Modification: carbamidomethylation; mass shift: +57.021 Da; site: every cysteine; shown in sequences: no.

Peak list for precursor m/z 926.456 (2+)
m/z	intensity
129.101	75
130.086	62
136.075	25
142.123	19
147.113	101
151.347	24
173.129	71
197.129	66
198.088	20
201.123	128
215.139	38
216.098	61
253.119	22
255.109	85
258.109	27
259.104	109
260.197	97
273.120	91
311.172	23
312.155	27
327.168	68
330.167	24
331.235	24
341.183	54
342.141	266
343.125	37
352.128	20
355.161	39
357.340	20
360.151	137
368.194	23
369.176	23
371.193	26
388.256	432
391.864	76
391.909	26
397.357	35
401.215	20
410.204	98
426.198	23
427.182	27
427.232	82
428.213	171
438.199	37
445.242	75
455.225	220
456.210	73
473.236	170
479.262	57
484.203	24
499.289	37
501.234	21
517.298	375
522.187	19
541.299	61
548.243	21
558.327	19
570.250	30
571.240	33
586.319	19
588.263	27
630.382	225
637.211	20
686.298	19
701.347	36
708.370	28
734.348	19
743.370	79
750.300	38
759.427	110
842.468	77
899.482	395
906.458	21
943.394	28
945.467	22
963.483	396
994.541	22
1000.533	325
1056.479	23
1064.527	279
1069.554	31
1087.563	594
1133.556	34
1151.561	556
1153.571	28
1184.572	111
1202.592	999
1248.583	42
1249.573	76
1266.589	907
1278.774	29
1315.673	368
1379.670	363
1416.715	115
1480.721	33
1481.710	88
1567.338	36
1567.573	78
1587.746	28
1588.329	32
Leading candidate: ISGNTLDSTGM[+15.9949]EIEGAIK
Conf.: 0.99
Close rivals: -
Calculated mass: 1850.8932 Da; Backbone bonds with an ion: 15 of 17; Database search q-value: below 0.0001; Order not fixed by the main ion series: I1-S2, G3-N4
Interpreted peaks:
y1-H2O	129.101
y1-NH3	130.086
y1	147.113
a2	173.129
TL-H2O internal	197.129
NT-H2O internal	198.088
b2	201.123
TL internal	215.139
NT internal	216.098
GNT-H2O internal	255.109
EGA internal	258.109
SGN internal	259.104
y2	260.197
GNT internal	273.120
TLD-H2O internal	312.155
TLD internal	330.167
y3	331.235
b4-NH3	355.161
SGNT internal	360.151
IEGA internal	371.193
y4	388.256
a5	445.242
b5-H2O	455.225
b5-NH3	456.210
b5	473.236
y5-H2O	499.289
y5	517.298
a6	558.327
b6	586.319
y6	630.382
b7	701.347
y7	759.427
y8-CH4SO	842.468
y9-CH4SO	899.482
y8	906.458
y9-H2O	945.467
y9	963.483
y10-CH4SO	1000.533
y10	1064.527
y11-CH4SO	1087.563
y11-H2O	1133.556
y11	1151.561
y12-CH4SO	1202.592
y12-H2O	1248.583
y12-NH3	1249.573
y12	1266.589
y13-CH4SO	1315.673
y13	1379.670
y14-CH4SO	1416.715
y14	1480.721

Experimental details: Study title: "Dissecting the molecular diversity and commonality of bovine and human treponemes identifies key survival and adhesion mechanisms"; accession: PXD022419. Sample details: organism: Treponema phagedenis; material: cell pellet. Enzymatic digestion was performed using trypsin. Acquired on Q Exactive.